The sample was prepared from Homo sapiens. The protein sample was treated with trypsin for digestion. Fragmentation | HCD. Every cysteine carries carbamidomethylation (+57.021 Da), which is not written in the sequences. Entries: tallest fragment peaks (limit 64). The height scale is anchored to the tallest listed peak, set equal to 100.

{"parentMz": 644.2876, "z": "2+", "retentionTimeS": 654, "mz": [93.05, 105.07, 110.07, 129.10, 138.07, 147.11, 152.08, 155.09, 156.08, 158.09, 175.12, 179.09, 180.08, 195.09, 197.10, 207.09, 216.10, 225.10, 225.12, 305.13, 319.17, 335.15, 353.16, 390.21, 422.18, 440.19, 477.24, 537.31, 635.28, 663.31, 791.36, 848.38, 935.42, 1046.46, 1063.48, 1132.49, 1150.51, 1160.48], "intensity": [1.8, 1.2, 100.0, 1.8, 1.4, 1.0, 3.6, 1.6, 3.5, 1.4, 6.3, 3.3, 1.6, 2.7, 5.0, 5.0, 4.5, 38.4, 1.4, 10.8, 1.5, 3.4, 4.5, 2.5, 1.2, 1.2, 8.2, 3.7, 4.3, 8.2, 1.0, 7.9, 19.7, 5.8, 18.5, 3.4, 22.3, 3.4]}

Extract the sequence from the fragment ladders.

The 2+ precursor at m/z 644.2876 corresponds to a neutral mass of 1286.561 Da.

The y ions, taken from the C-terminus, build up from water plus a proton (19.018):
y1 175.12: +156.10 = R
y3 319.17: +144.05 = a gap, perhaps G + S
y4 390.21: +71.04 = A
y5 477.24: +87.03 = S
y? 663.31: +186.07 = a gap, perhaps W, or A + D, or E + G
y? 791.36: +128.05 = Q
y? 848.38: +57.02 = G
y? 935.42: +87.04 = S
y? 1063.48: +128.06 = Q
y? 1150.51: +87.03 = S
Subtracting the last y ion from MH+: 137.06 = H

With a proton (1.007) as the starting point, the b ladder from the N-terminus reads:
b2 225.10: +224.09 = a gap, perhaps H + S
b3 353.16: +128.06 = Q
b4 440.19: +87.03 = S

Combined: HSQSGQ{186.07}SA{144.05}R. These steps give only the mass of each gap.

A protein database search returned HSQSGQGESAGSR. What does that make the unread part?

GE weighs 186.064, for the gap of 186.07.
GS weighs 144.053, for the gap of 144.05.
The whole peptide comes to 1286.560 Da, against 1286.561 measured.

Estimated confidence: confident, 99%
Assignments: H immonium at 110.07 | y1-NH3 at 158.09 | y1 at 175.12 | a2 at 197.10 | b2-H2O at 207.09 | internal SQ at 216.10 | b2 at 225.10 | y3 at 319.17 | b3-H2O at 335.15 | b3 at 353.16 | y4 at 390.21 | b4-H2O at 422.18 | b4 at 440.19 | y5 at 477.24 | prec-H2O 2+ at 635.28 | y7 at 663.31 | y8 at 791.36 | y9 at 848.38 | y10 at 935.42 | y11-NH3 at 1046.46 | y11 at 1063.48 | y12-H2O at 1132.49 | y12 at 1150.51